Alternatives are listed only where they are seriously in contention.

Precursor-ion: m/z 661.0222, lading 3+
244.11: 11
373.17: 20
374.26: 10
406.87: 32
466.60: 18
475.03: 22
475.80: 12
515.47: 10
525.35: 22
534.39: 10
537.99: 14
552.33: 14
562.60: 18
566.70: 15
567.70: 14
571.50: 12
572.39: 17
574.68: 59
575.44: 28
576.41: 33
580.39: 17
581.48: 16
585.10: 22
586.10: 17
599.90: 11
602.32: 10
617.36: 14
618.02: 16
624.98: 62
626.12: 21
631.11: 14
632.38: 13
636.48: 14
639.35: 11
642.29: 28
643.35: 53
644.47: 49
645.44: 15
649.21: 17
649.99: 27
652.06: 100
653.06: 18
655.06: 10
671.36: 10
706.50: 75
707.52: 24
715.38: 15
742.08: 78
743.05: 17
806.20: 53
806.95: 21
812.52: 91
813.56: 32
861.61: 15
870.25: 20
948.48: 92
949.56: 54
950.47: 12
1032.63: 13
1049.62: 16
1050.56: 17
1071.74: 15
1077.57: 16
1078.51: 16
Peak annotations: y5 515.47, y7 +EA 715.38, y8 +P 812.52, y8^2+ 406.87, y12^2+ 624.98, y13^2+ +Y 706.50, y14^2+ +A 742.08, y15^2+ +K 806.20, y16^2+ +Q 870.25, b9 1032.63, b5-18 552.33, b10-18^2+ 576.41, y8 isotope 813.56
Candidate: EIQKAYGIEHPEAGVALR, 0.99
Modifications: none | Formula: C88H141N25O27 | Monoisotopic mass: 1980.0429 Da | Mass error: +1.0 ppm | Share of listed intensity explained: 32% | Bond coverage: 9 of 17 | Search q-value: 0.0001 | Precursor neutral mass: 1980.045 Da | Residues whose order the peaks leave open: E1-I2, G7-E9, E12-A13, G14-R18

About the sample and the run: The digest was prepared with trypsin. Instrument: LTQ Orbitrap Elite; fragmentation: CID. Expect fragment mass errors of up to 0.5 m/z.